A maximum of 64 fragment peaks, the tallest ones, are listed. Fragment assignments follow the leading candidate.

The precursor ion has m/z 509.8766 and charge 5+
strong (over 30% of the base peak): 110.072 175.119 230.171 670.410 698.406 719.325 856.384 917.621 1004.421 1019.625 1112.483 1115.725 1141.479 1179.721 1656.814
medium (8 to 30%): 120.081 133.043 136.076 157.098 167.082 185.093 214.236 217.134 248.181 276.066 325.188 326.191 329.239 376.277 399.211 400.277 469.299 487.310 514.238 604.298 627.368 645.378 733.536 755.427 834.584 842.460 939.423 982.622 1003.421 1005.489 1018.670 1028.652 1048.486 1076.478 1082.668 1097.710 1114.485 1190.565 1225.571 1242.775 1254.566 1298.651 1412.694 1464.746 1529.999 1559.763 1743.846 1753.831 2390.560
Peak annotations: 376.28: y1, 733.54: y2, 834.58: y3, 1082.67: y5, 1179.72: y6, 469.30: y8^3, 604.30: b3, 719.33: b4, 856.38: b5, 1003.42: b6, 917.62: y4-64, 1018.67: y5-64, 1115.73: y6-64, 939.42: b6-64, 1076.48: b7-64, 110.07: immonium H, 133.04: immonium C(cam), 230.17: whole tag
Peptide: [+229.1629]-C[+57.0215]VDDHM[+15.9949]HLIPTM[+15.9949]TK[+229.1629]K[+229.1629] (98%)
Mods: a TMT 6/10/11-plex tag on the N-terminus, carbamidomethylation on C1, oxidation on M6, oxidation on M12, a TMT 6/10/11-plex tag on K14 and a TMT 6/10/11-plex tag on K15
Theoretical neutral mass: 2544.3471 Da
Precursor error: -0.2 ppm
Backbone bonds with an ion: 10 of 14
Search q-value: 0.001
From protein: Protein FAM136A (FAM136A, Q96C01)
Position in protein: 114-128
Residues whose order the peaks leave open: C1-D3, T11-M12

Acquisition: Species of origin: Homo sapiens. The sample: strain: iPSC line with NKX2-1 GFP and SFTPC tdTomato reporters; material: iPSC-derived alveolar epithelial type 2 cells; genotype: doxycycline-inducible KRAS G12D in AAVS1; extract: whole proteome; tmt mix: doxycycline vs vehicle. The protein sample was treated with trypsin for digestion. Tandem mass spectra were obtained on Q Exactive HF-X. Charge deconvolution was applied to those fragments whose charge was readable.